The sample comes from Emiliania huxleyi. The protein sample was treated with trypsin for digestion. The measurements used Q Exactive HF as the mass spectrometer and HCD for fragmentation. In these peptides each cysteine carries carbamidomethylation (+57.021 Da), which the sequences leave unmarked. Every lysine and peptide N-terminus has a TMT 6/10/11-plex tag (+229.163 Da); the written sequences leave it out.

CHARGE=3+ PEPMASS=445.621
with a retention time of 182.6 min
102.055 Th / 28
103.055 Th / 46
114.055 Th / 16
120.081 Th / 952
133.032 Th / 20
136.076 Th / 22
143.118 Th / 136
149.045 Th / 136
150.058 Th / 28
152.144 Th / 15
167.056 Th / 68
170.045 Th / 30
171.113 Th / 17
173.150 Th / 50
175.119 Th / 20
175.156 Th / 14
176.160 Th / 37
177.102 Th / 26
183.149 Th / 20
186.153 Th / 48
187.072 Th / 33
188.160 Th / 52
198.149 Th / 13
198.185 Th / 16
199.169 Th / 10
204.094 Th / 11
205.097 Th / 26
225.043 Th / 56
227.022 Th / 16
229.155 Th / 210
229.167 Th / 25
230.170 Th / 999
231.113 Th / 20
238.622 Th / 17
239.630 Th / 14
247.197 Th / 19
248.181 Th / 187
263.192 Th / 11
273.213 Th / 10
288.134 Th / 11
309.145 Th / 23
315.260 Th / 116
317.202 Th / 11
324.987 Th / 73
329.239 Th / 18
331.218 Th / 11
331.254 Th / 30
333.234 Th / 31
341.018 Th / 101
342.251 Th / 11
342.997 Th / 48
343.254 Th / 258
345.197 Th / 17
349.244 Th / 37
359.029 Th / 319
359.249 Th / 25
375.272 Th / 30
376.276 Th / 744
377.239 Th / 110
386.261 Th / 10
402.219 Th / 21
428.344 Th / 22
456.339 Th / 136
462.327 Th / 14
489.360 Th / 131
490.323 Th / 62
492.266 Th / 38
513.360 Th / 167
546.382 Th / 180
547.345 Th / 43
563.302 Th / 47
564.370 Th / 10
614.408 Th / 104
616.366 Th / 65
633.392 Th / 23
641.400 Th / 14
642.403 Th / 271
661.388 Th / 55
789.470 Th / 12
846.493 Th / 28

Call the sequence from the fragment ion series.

The uncharged mass of the precursor at m/z 445.621 (3+) is 1333.841 Da.

y series read C-terminus first; origin at water plus a proton (19.018):
y1 376.276: +357.258 = K(+229.16)
y2 489.360: +113.084 = L/I
y3 546.382: +57.022 = G
From the final y ion to the full peptide (MH+): 788.47 = an open gap

Start at 1.007 (a proton) and follow the b series from the N-terminus:
b1 343.254: +342.247 = L/I with the terminal +229.16
b2 456.339: +113.085 = L/I
b3 513.360: +57.021 = G
b4 642.403: +129.043 = E
b5 789.470: +147.067 = F
b6 846.493: +57.023 = G
Step from the last b ion to MH+ less water: 470.34 = a mass that would fit K(+229.16) + L/I

Result: LIGEFGLK, 1333.838 Da (calculated). These steps cannot tell L from I.

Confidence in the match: 0.99
Peak assignments: 376.276: y1 | 489.360: y2 | 546.382: y3 | 343.254: b1 | 456.339: b2 | 513.360: b3 | 642.403: b4 | 789.470: b5 | 846.493: b6 | 359.249: y1-NH3 | 315.260: a1 | 428.344: a2 | 614.408: a4 | 143.118: int. IG-CO | 171.113: int. IG | 177.102: int. FG-CO | 187.072: int. GE | 205.097: int. FG | 102.055: imm. E | 120.081: imm. F | 230.170: whole tag